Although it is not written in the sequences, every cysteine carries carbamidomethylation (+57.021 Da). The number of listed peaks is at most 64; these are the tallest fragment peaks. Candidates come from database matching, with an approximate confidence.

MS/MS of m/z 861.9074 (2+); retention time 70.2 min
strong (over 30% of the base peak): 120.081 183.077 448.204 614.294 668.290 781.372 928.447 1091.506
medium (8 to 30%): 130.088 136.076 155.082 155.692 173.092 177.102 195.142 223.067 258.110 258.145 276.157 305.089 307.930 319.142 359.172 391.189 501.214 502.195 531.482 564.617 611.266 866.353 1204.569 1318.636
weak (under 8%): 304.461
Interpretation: EAGFNLYFLGYGDEK [almost certain, 99%]
Modifications: none; Elemental formula: C81H111N17O25; Monoisotopic mass: 1721.7937 Da; Precursor mass error: +3.8 ppm; Bond coverage: 11 of 14; From protein: Lactoylglutathione lyase (SMACR_03451, A0A8S8ZWS3); Residues: 242-256; Species: Sordaria macrospora; Neutral mass: 1721.800 Da; Residues the ladder does not order: E1-G3, E14-K15
Matched peaks:
ion	m/z
imm. F	120.08
y1-NH3	130.09
imm. Y	136.08
a2	173.09
b2-H2O	183.08
b3	258.11
y2-H2O	258.15
y2	276.16
int. GFN	319.14
y3	391.19
y4	448.20
b5-H2O	501.21
b5-NH3	502.20
y5	611.27
b6-H2O	614.29
y6	668.29
y7	781.37
y8	928.45
y9	1091.51
y10	1204.57
y11	1318.64

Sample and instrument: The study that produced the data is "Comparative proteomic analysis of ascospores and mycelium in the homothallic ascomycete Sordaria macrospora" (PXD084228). Sample source (organism): Sordaria macrospora. Recorded for this sample: genotype: wild type; medium: SWG medium. The sample was digested using trypsin. Mass spectrometer: Q Exactive HF. Fragmentation method: HCD.